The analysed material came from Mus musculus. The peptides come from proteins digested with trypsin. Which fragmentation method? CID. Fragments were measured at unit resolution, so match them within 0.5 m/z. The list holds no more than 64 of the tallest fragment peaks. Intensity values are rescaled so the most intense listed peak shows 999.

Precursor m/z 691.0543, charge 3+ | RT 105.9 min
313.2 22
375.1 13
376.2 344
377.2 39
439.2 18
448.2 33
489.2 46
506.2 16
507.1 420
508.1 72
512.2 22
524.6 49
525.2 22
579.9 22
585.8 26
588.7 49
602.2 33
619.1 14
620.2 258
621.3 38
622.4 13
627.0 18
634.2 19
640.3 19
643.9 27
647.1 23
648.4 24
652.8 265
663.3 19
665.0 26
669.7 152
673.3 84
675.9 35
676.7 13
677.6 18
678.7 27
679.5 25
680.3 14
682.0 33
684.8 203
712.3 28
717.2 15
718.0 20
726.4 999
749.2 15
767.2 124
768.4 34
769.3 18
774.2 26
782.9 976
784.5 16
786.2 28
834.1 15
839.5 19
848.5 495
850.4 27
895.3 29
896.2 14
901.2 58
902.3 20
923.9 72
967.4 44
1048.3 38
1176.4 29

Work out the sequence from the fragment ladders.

Taking the precursor at m/z 691.0543 with its charge of 3+, we get a neutral mass of 2070.141 Da.

y ladder, starting at 19.018 for water plus a proton, read from the C-terminus:
y1 376.2: +357.2 = K(+229.16)
y2 507.1: +130.9 = M
y3 620.2: +113.1 = L/I
y4 767.2: +147.0 = F
y5 895.3: +128.1 = Q
From the final y ion to the whole peptide (MH+): 1175.8 = a gap of unknown composition

b-ion ladder, read starting at the N-terminus, from a single proton (1.007):
b? 673.3: +672.3 = a gap of unknown composition
b? 786.2: +112.9 = L/I
b? 901.2: +115.0 = D
b? 1048.3: +147.1 = F
b? 1176.4: +128.1 = Q

These steps get as far as [672.3 Da]LDFQQFLMK[TMT6plex], leaving the gaps open. L = Leu or Ile.

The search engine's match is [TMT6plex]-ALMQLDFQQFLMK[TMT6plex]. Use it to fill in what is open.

[TMT6plex]-ALMQ accounts for the 672.3 gap (calc. 672.383).
The whole peptide comes to 2070.141 Da, against 2070.141 measured.

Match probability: 99%
Peak identities:
* 376.2 = y1 +K[TMT6plex]
* 507.1 = y2 +M
* 620.2 = y3 +L
* 767.2 = y4 +F
* 895.3 = y5 +Q
* 448.2 = y5++
* 512.2 = y6++ +Q
* 585.8 = y7++ +F
* 673.3 = b4
* 786.2 = b5 +L
* 901.2 = b6 +D
* 1048.3 = b7 +F
* 524.6 = b7++
* 1176.4 = b8 +Q
* 588.7 = b8++
* 652.8 = b9++ +Q
* 726.4 = b10++ +F
* 782.9 = b11++ +L
* 848.5 = b12++ +M
* 489.2 = y2-H2O
* 602.2 = y3-H2O
* 684.8 = p-H2O+++
* 377.2 = y1 isotope
* 508.1 = y2 isotope
* 621.3 = y3 isotope
* 896.2 = y5 isotope
* 902.3 = b6 isotope